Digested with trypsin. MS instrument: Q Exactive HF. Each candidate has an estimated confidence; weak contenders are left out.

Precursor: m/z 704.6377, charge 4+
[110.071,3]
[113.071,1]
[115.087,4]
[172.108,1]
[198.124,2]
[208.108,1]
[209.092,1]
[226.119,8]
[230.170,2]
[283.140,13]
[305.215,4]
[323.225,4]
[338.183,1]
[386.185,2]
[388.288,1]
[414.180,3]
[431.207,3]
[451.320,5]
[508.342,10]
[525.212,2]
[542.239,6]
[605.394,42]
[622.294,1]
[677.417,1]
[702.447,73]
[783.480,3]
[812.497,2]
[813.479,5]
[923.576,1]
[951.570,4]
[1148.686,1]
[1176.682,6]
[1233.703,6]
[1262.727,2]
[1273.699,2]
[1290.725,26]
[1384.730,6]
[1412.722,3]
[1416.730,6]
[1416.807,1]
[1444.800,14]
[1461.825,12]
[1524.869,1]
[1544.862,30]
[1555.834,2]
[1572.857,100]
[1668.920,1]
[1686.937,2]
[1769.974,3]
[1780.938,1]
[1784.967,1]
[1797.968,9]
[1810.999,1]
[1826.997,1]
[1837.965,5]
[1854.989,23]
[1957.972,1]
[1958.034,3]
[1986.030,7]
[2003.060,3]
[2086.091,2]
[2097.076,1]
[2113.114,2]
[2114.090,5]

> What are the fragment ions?
451.320 = y1 +K(tmtpro), 508.342 = y2 +G, 605.394 = y3 +P, 702.447 = y4 +P, 783.480 = b4, 951.570 = b6 +PA, 1176.682 = b8 +PQ, 1233.703 = b9 +G, 1290.725 = b10 +G, 1444.800 = b12 +PG, 1572.857 = b13 +Q, 1797.968 = b15 +PQ, 1854.989 = b16 +G, 1986.030 = b17 +M, 2114.090 = b18 +Q, 813.479 = y5-NH3, 1273.699 = b10-NH3, 1555.834 = b13-NH3, 1780.938 = b15-NH3, 1837.965 = b16-NH3, 2097.076 = b18-NH3, 923.576 = a6, 1148.686 = a8, 1262.727 = a10, 1416.807 = a12, 1544.862 = a13, 1769.974 = a15, 1826.997 = a16, 1958.034 = a17, 2086.091 = a18, 198.124 = internal PQ-CO, 226.119 = internal PQ, 283.140 = internal PQG, 414.180 = internal PQGM, 542.239 = internal PQGMQ, 305.215 = whole tag

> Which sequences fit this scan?
(tmtpro)-PPQRPAPQGGPGQPQGMQPPGK(tmtpro)
Probability correct: 0.99
Other possibilities: none close